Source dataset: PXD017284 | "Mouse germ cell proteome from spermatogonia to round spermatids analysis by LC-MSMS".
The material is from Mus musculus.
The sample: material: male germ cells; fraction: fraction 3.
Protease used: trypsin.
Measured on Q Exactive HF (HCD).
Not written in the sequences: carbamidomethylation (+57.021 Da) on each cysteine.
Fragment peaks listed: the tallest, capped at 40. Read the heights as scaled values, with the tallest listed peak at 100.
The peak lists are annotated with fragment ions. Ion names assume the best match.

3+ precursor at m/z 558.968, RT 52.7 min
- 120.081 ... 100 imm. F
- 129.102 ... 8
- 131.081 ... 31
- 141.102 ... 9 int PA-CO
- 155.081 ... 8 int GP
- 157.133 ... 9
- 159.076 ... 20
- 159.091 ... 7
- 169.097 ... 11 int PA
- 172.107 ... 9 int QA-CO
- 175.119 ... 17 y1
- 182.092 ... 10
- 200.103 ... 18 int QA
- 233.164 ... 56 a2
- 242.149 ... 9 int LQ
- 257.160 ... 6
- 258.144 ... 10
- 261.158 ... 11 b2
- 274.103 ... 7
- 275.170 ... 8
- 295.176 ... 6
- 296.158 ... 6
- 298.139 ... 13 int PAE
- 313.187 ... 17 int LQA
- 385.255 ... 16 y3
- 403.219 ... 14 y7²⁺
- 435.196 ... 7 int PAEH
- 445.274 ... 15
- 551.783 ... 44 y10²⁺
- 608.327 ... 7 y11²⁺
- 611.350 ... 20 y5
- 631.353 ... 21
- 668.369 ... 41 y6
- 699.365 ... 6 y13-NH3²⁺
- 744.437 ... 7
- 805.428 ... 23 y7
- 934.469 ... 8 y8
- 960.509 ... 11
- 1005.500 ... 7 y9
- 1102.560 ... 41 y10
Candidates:
#1 FLQALPAEHGPEPLR: 0.99
PTMs: none; Molecular formula: C77H119N21O21; Calculated monoisotopic mass: 1673.8889 Da; Cleavages seen: 10 of 14; Source protein: Chromodomain-helicase-DNA-binding protein 1-like (Chd1l, Q9CXF7); Neutral mass: 1673.882 Da; Residues the ladder does not order: F1-L2, Q3-A4, P11-E12, P13-L14